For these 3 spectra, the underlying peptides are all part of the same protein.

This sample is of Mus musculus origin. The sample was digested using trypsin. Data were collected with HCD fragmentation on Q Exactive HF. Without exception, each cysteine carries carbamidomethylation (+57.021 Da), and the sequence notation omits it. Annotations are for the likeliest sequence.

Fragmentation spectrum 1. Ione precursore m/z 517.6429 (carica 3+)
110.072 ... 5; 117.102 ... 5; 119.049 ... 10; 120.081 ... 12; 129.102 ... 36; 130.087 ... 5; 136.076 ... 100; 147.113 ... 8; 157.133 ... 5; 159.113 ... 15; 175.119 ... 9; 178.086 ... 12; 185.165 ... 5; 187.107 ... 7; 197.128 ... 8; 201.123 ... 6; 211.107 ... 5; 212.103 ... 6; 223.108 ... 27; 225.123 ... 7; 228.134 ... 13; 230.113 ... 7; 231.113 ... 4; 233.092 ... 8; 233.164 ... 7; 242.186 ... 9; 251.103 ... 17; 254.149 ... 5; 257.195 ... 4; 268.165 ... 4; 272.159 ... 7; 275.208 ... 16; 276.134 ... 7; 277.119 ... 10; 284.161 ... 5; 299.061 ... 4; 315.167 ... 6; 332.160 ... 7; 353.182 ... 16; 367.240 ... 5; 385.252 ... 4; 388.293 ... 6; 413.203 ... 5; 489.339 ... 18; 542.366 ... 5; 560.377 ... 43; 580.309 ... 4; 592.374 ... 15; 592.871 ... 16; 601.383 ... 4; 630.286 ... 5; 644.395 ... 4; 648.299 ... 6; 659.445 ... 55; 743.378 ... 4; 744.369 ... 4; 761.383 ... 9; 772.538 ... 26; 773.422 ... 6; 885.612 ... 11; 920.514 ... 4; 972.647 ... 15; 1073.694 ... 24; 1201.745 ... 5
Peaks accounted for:
- y1-H2O, 129.102
- y1-NH3, 130.087
- immonium Y, 136.076
- y1, 147.113
- internal SV-CO, 159.113
- internal SV, 187.107
- internal SL, 201.123
- internal QT-H2O, 212.103
- a2, 223.108
- internal VQ, 228.134
- internal QT, 230.113
- b2-H2O, 233.092
- internal LK, 242.186
- b2, 251.103
- internal VAT-H2O, 254.149
- y2-H2O, 257.195
- internal VAT, 272.159
- y2, 275.208
- internal SVQ, 315.167
- b3-H2O, 332.160
- y3, 388.293
- y4, 489.339
- y5-H2O, 542.366
- y5, 560.377
- y11-H2O++, 592.374
- y11-NH3++, 592.871
- y11++, 601.383
- b6-H2O, 648.299
- y6, 659.445
- b7-H2O, 761.383
- y8, 885.612
- y9, 972.647
- y10, 1073.694
- y11, 1201.745
Putative IDs:
1. YSVQTSLIVATLKK | 99%

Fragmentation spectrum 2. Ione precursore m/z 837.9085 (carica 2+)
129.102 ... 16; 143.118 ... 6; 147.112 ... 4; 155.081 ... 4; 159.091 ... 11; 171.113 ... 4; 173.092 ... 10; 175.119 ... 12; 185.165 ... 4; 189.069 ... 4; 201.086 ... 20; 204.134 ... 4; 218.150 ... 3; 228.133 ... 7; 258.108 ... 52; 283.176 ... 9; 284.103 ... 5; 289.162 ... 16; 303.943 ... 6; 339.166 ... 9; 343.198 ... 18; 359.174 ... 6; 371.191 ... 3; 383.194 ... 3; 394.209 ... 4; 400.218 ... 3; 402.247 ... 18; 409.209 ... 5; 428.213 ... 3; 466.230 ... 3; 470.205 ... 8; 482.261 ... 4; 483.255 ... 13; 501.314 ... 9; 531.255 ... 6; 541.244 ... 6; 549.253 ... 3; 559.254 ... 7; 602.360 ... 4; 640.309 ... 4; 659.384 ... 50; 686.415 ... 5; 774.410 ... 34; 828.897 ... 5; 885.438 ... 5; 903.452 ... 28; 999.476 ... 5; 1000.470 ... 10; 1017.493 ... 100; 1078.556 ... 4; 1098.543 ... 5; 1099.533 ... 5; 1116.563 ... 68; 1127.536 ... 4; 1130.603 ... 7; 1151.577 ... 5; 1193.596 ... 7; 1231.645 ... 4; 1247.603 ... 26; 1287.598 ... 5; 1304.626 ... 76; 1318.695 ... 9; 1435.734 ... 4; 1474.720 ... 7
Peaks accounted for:
- internal GL-CO, 143.118
- internal GL, 171.113
- a2, 173.092
- y1, 175.119
- internal GM, 189.069
- b2, 201.086
- internal IN, 228.133
- b3, 258.108
- y2, 289.162
- a4, 343.198
- internal GLGM, 359.174
- b4, 371.191
- a5, 400.218
- y3, 402.247
- b5, 428.213
- y4, 501.314
- a6, 531.255
- b6-H2O, 541.244
- b6, 559.254
- y5, 602.360
- b7-H2O, 640.309
- y6, 659.384
- y7, 774.410
- parent-H2O++, 828.897
- y8-H2O, 885.438
- y8, 903.452
- y9-H2O, 999.476
- y9-NH3, 1000.470
- y9, 1017.493
- y10-H2O, 1098.543
- y10-NH3, 1099.533
- y10, 1116.563
- y11, 1247.603
- y12-NH3, 1287.598
- y12, 1304.626
- y14, 1474.720
Putative IDs:
1. AEGLGMVNEDGTVINR | 99%

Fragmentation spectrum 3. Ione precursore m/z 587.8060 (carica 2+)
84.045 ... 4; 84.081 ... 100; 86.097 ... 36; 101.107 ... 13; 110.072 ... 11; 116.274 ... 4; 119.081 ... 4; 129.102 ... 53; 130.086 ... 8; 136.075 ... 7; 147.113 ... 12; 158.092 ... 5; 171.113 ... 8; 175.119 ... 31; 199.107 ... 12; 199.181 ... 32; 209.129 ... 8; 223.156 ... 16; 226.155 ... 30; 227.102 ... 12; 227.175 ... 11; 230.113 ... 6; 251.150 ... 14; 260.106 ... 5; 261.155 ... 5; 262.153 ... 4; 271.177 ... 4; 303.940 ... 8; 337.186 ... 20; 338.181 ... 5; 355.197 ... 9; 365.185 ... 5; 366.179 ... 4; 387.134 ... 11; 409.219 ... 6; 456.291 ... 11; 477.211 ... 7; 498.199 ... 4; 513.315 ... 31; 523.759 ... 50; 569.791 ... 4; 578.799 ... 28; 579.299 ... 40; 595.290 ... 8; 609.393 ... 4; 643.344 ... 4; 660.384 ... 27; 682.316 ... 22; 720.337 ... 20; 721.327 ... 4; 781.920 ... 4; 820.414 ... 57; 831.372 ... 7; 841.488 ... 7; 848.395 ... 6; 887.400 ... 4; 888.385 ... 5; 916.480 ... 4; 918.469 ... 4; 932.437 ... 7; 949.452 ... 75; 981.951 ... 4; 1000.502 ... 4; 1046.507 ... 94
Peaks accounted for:
- immonium E-H2O, 84.045
- immonium K-NH3, 84.081
- immonium L/I, 86.097
- a1, 101.107
- y1-NH3, 158.092
- y1, 175.119
- internal PE-CO, 199.107
- b2-NH3, 209.129
- b2, 226.155
- internal PE, 227.102
- y2-NH3, 271.177
- b3-H2O, 337.186
- b3, 355.197
- internal PEC, 387.134
- y4, 456.291
- b4-NH3, 498.199
- y5, 513.315
- y9++, 523.759
- parent-H2O++, 578.799
- parent-NH3++, 579.299
- y6, 660.384
- y7, 820.414
- b8, 887.400
- y8-NH3, 932.437
- y8, 949.452
- b9, 1000.502
- y9, 1046.507
Putative IDs:
1. KPECFGPALR | 99%

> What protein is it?
Ryanodine receptor 1 (Ryr1, E9PZQ0).